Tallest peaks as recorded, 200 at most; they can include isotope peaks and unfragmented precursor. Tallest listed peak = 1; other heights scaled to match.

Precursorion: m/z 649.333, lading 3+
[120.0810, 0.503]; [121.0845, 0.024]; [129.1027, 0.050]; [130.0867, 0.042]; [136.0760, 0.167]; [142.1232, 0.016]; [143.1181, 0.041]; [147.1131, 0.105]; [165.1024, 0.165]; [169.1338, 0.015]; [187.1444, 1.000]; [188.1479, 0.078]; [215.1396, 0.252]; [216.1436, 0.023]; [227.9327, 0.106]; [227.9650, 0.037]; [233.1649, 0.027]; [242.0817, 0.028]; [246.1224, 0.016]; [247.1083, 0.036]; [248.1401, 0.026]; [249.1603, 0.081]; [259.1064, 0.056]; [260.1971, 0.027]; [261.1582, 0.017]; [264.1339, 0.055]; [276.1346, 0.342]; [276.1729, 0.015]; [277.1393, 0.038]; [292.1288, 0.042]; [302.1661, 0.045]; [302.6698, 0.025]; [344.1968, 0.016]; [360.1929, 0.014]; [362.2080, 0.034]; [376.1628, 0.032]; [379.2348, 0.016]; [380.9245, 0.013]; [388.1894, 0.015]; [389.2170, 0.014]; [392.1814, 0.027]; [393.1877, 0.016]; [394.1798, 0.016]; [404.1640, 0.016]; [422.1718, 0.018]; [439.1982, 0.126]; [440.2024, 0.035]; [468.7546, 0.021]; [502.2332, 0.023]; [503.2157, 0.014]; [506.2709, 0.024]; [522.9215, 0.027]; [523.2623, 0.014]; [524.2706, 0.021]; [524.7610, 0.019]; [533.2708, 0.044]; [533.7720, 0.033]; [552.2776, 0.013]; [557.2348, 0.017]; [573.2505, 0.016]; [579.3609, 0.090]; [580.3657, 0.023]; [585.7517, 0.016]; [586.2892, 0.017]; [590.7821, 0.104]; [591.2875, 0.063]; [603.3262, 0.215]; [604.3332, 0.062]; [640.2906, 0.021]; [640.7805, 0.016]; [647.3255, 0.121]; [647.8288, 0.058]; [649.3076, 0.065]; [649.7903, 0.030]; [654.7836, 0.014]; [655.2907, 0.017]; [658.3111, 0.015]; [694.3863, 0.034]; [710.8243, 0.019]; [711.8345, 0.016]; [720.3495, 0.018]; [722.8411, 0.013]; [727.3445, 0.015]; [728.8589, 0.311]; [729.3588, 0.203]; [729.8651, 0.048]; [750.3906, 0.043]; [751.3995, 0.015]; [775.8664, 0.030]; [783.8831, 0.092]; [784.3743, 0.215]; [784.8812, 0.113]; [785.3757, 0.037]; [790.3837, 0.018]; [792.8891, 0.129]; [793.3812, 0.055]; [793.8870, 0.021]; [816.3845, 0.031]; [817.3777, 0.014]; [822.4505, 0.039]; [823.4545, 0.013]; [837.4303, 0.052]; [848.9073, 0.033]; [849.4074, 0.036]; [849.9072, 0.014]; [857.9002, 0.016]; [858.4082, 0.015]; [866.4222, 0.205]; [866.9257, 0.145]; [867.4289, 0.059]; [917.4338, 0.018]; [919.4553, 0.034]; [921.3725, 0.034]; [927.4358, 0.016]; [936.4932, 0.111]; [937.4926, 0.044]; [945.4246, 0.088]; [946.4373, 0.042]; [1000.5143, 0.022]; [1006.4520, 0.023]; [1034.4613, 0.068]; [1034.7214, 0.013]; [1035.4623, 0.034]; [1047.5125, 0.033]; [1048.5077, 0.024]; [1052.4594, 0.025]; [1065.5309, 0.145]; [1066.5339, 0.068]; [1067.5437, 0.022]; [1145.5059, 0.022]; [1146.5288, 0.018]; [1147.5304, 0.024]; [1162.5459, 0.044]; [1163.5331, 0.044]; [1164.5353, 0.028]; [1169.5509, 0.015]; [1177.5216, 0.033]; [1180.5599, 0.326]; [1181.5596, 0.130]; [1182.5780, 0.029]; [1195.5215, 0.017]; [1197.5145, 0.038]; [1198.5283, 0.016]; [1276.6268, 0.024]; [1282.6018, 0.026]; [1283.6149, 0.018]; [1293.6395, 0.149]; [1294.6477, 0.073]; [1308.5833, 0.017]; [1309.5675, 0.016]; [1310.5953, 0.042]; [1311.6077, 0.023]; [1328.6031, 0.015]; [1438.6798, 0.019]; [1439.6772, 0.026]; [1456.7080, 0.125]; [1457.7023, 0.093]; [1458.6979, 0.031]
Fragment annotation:
ion	m/z
y1	147.1131
y2	260.1971
y4	579.3609
y5	694.3863
y6	822.4505
y7	936.4932
y8	1065.5309
y8^2	533.2708
y9	1180.5599
y9^2	590.7821
y10	1293.6395
y10^2	647.3255
y11	1456.7080
y11^2	728.8589
y12^2	792.8891
y13^2	866.4222
b2	215.1396
b3	362.2080
y1-H2O	129.1027
y1-NH3	130.0867
y8-H2O^2	524.2706
y8-NH3^2	524.7610
y9-H2O	1162.5459
y9-NH3	1163.5331
y10-NH3	1276.6268
y11-NH3	1439.6772
y11-NH3^2	720.3495
y12-H2O^2	783.8831
y12-NH3^2	784.3743
y13-NH3^2	857.9002
b3-H2O	344.1968
a2	187.1444
internal-LF-CO	233.1649
internal-FQ-CO	248.1401
internal-LF	261.1582
internal-QY-CO	264.1339
internal-FQ	276.1346
internal-QY	292.1288
internal-LFQ	389.2170
internal-YID	392.1814
internal-FQY	439.1982
imm(F)	120.0810
imm(Y)	136.0760
imm(F) M+1	121.0845
a2 M+1	188.1479
b2 M+1	216.1436
internal-FQ M+1	277.1393
internal-YID M+1	393.1877
internal-FQY M+1	440.2024
y8^2 M+1	533.7720
y4 M+1	580.3657
y9^2 M+1	591.2875
y10^2 M+1	647.8288
y11^2 M+1	729.3588
y11^2 M+2	729.8651
y12-NH3^2 M+1	784.8812
y12-NH3^2 M+2	785.3757
y6 M+1	823.4545
y13-NH3^2 M+1	858.4082
y13^2 M+1	866.9257
y13^2 M+2	867.4289
y7 M+1	937.4926
y8 M+1	1066.5339
y8 M+2	1067.5437
y9-NH3 M+1	1164.5353
y9 M+1	1181.5596
y10 M+1	1294.6477
y11 M+1	1457.7023
y11 M+2	1458.6979
Likeliest peptide: TLFQYIDENQDRYIK
Confidence in the match: high
PTMs: none; Calculated mass: 1944.9581 Da; Matched intensity: 71%; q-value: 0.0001; Neutral mass: 1944.977 Da; Order taken from the database: T1-L2, R12-Y13

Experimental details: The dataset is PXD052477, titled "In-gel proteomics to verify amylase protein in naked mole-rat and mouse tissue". Species in the dataset: Mus musculus and Heterocephalus glaber. Conditions of this sample: extract: in-gel tryptic digest. The proteins had been digested by trypsin. Peptides were fragmented with HCD and the spectra were recorded on Orbitrap Exploris 480.